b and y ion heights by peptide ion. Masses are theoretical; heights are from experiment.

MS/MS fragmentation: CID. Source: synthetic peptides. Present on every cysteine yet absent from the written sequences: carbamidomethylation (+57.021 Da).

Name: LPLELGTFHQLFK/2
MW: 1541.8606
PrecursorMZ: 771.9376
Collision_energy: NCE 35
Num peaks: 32
294.181 98 y2
324.228 59 b3
407.265 90 y3
410.229 6 y6^2
453.271 382 b4
460.753 5 y7^2
489.264 16 y8^2
504.779 10 b9^2
535.324 146 y4
545.806 66 y9^2
566.355 174 b5
568.809 116 b10^2
610.327 74 y10^2
623.376 54 b6
625.351 90 b11^2
666.869 130 y11^2
672.383 275 y5
698.885 64 b12^2
715.396 817 y12^2
724.424 48 b7
819.451 208 y6
871.492 37 b8
920.499 239 y7
977.520 999 y8
1008.551 184 b9
1090.604 504 y9
1136.610 154 b10
1219.647 220 y10
1249.694 203 b11
1332.731 144 y11
1396.762 158 b12
1429.784 11 y12

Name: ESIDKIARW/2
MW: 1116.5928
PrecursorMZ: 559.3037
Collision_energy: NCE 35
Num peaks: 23
205.097 77 y1
217.082 47 b2
273.163 1 y4^2
287.148 1 b5^2
330.166 13 b3
337.211 253 y5^2
361.198 188 y2
379.208 4 b7^2
394.724 147 y6^2
432.235 919 y3
445.193 105 b4
451.266 362 y7^2
457.259 999 b8^2
494.782 700 y8^2
545.319 724 y4
573.288 37 b5
673.414 666 y5
686.372 126 b6
757.409 45 b7
788.441 546 y6
901.525 75 y7
913.510 102 b8
988.557 8 y8

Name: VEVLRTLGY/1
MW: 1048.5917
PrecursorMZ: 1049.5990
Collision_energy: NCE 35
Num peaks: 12
328.187 41 b3
352.187 35 y3
441.271 32 b4
453.234 21 y4
597.372 219 b5
609.336 56 y5
698.420 68 b6
722.420 52 y6
811.504 58 b7
821.488 999 y7
868.525 199 b8
950.531 12 y8